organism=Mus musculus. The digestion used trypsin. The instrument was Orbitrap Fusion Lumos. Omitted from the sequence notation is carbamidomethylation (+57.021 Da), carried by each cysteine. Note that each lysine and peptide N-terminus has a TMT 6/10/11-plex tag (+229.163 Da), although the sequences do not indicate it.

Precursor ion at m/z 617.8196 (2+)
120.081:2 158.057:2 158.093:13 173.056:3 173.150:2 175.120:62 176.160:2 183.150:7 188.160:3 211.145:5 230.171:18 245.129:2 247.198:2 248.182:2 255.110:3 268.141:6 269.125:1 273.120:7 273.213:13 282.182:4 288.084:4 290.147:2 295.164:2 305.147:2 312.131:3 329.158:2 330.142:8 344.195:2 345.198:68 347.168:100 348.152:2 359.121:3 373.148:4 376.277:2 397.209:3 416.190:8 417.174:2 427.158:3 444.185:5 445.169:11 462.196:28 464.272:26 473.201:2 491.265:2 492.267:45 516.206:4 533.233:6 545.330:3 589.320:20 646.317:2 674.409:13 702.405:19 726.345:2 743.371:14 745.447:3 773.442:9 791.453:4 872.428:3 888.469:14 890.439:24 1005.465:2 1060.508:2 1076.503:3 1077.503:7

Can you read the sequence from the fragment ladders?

For precursor m/z 617.8196 and charge 2+: neutral mass 1233.625 Da.

y series, C-terminal residue first, counted from water plus a proton (19.018):
y1 175.120: +156.102 = R
y2 290.147: +115.027 = D
y3 347.168: +57.021 = G
y4 462.196: +115.028 = a gap consistent with D
y5 533.233: +71.037 = A
y6 646.317: +113.084 = L/I
y7 743.371: +97.054 = P
y8 890.439: +147.068 = F
Taking the last y ion from MH+ leaves 344.19 = D with the terminal +229.16

b-ion ladder, read starting at the N-terminus, from a single proton (1.007):
b1 345.198: +344.191 = D with the terminal +229.16
b2 492.267: +147.069 = F
b3 589.320: +97.053 = P
b4 702.405: +113.085 = L/I
b5 773.442: +71.037 = A
b6 888.469: +115.027 = a gap consistent with D
The last b ion falls 328.15 short of MH+ minus water, which corresponds to an unread stretch

These singly charged ions give only part of the sequence: DFPLA(115.027 Da)GDR. Any L could be I.

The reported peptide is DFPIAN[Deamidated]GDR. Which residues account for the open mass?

The gap of 115.027 is N[Deamidated], calculated 115.027.
Peptide mass: 1233.619 Da (calculated).

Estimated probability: 99%
Fragment assignments:
ion	m/z
y1	175.120
y2	290.147
y3	347.168
y4	462.196
y5	533.233
y6	646.317
y7	743.371
y8	890.439
b1	345.198
b2	492.267
b3	589.320
b4	702.405
b5	773.442
b6	888.469
y1-NH3	158.093
y2-NH3	273.120
y3-H2O	329.158
y3-NH3	330.142
y4-H2O	444.185
y4-NH3	445.169
y5-NH3	516.206
y7-NH3	726.345
y8-H2O	872.428
a2	464.272
a4	674.409
a5	745.447
int(N[Deamidated]G)	173.056
int(PI-CO)	183.150
int(PI)	211.145
int(FP)	245.129
int(PIA)	282.182
int(N[Deamidated]GD)	288.084
int(AN[Deamidated]GD)	359.121
int(PIAN[Deamidated])	397.209
F immonium	120.081
intact tag	230.171